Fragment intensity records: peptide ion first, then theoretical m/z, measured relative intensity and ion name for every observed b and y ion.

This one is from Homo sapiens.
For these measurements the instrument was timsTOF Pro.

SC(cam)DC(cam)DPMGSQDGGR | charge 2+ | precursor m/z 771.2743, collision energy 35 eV
#1 (248.070,624) [b2]
#2 (289.162,481) [y3]
#3 (363.097,999) [b3]
#4 (404.189,356) [y4]
#5 (523.128,381) [b4]
#6 (532.247,687) [y5]
#7 (619.279,500) [y6]
#8 (638.154,837) [b5]
#9 (676.301,749) [y7]
#10 (735.207,549) [b6]
#11 (807.341,194) [y8]
#12 (866.248,331) [b7]
#13 (904.394,762) [y9]
#14 (1010.301,319) [b9]
#15 (1019.421,325) [y10]
#16 (1179.452,244) [y11]
#17 (1253.387,487) [b11]
#18 (1294.479,481) [y12]

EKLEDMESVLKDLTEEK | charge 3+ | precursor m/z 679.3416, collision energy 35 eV
#1 (258.145,865) [b2]
#2 (276.155,441) [y2]
#3 (371.229,494) [b3]
#4 (405.198,320) [y3]
#5 (438.194,482) [b7^2+]
#6 (488.271,999) [y8^2+]
#7 (500.271,418) [b4]
#8 (506.246,912) [y4]
#9 (615.298,773) [b5]
#10 (619.330,436) [y5]
#11 (711.363,395) [y12^2+]
#12 (734.357,743) [y6]
#13 (746.339,372) [b6]
#14 (768.877,500) [y13^2+]
#15 (833.398,447) [y14^2+]
#16 (862.452,679) [y7]
#17 (880.935,558) [b15^2+]
#18 (889.940,529) [y15^2+]
#19 (945.456,703) [b16^2+]
#20 (953.988,523) [y16^2+]
#21 (962.414,209) [b8]
#22 (975.536,465) [y8]
#23 (1061.482,279) [b9]
#24 (1074.604,482) [y9]
#25 (1161.636,238) [y10]
#26 (1290.679,186) [y11]

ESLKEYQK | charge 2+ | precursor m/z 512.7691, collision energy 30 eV
#1 (438.235,999) [y3]
#2 (567.277,678) [y4]
#3 (695.372,63) [y5]
#4 (750.367,440) [b6]
#5 (808.456,203) [y6]
#6 (895.488,447) [y7]

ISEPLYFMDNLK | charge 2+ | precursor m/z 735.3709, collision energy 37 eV
#1 (374.240,130) [y3]
#2 (489.267,402) [y4]
#3 (620.307,525) [y5]
#4 (767.376,396) [y6]
#5 (850.435,389) [b7]
#6 (930.439,999) [y7]
#7 (1043.523,292) [y8]
#8 (1140.576,422) [y9]
#9 (1210.545,324) [b10]
#10 (1356.650,311) [y11]